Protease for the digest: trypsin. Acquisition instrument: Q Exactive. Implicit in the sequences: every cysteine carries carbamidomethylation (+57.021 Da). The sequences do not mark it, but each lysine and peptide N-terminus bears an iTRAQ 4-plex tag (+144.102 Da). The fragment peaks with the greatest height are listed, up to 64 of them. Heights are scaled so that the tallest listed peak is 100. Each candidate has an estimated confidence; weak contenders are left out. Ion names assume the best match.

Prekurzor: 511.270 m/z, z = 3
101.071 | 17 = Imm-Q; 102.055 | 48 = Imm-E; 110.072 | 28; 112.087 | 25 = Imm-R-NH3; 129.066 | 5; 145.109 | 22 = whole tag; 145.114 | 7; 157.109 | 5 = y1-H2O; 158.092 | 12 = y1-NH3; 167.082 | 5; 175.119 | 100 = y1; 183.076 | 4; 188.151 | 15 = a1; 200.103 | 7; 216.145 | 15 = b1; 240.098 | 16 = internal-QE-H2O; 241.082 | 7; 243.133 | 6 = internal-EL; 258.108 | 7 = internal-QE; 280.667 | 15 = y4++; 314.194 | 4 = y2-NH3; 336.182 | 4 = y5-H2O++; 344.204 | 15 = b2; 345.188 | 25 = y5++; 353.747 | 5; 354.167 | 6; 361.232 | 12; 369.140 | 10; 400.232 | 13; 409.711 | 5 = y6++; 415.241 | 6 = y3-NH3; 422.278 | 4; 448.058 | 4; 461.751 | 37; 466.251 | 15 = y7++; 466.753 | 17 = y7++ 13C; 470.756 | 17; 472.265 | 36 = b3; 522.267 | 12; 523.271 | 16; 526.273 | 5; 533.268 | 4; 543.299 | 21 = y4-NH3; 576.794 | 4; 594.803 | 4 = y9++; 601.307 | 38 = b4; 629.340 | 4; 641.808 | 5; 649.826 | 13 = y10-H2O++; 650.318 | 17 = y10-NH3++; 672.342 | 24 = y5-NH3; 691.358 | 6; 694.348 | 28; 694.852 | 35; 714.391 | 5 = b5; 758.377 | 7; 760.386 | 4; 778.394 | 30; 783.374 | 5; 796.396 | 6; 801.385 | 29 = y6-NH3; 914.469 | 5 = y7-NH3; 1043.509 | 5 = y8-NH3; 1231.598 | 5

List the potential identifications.
AQQELEEQTRR
Certainty: very strong